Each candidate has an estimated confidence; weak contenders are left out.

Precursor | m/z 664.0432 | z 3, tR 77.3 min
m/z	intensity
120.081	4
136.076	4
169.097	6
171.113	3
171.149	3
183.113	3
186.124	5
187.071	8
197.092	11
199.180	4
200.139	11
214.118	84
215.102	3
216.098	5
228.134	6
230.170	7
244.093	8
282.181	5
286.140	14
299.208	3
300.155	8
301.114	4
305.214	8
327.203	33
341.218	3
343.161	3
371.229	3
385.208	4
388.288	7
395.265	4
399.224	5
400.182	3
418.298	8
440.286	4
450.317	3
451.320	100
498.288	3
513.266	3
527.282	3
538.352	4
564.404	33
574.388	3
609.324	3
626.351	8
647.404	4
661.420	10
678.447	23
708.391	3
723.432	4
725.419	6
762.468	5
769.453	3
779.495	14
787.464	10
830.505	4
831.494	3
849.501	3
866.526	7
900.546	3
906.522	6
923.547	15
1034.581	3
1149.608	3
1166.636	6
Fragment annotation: y1 (451.320); b2 (214.118); y2 (564.404); b3 (327.203); y3 (678.447); y6 (923.547); int(GEV) (286.140); y4 (779.495); b2-NH3 (197.092); int(NI-CO) (200.139); y3-NH3 (661.420); int(GE) (187.071); b6 (626.351); int(DQ) (244.093); int(IGE) (300.155); cleaved tag (305.214); y5 (866.526); b7 (725.419); y8 (1166.636); int(NI) (228.134); y6-NH3 (906.522); int(TN) (216.098); a2 (186.124); y4-NH3 (762.468); int(IGEV) (399.224); int(GEVV) (385.208); int(DQG) (301.114); b4 (440.286); int(VDQ) (343.161); y7-NH3 (1034.581); b7-NH3 (708.391); int(VD) (215.102); a3 (299.208); b6-NH3 (609.324); y8-NH3 (1149.608); int(NII) (341.218); y5-NH3 (849.501); int(IG) (171.113); int(VDQG) (400.182)
Sequences that fit: {"VNIIGEVVDQGSTNLK(+304.21)": "99%"}
Calculated monoisotopic mass: 1989.1067 Da; Mass error: +0.5 ppm; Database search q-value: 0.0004; Protein: Gamma-adducin (Add3, Q62847); Position in protein: 192-207

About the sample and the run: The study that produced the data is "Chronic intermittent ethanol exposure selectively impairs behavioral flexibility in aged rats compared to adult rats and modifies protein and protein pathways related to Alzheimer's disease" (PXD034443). The sample was obtained from Rattus norvegicus. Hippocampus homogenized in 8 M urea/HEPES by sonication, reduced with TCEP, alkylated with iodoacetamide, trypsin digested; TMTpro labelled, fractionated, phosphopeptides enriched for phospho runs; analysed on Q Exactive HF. The sample: material: hippocampus; time: young adult (8 weeks old at start); tmt mix: ethanol gavage and water gavage rats; fraction: 20. enzyme=trypsin. Acquisition was done on Q Exactive HF.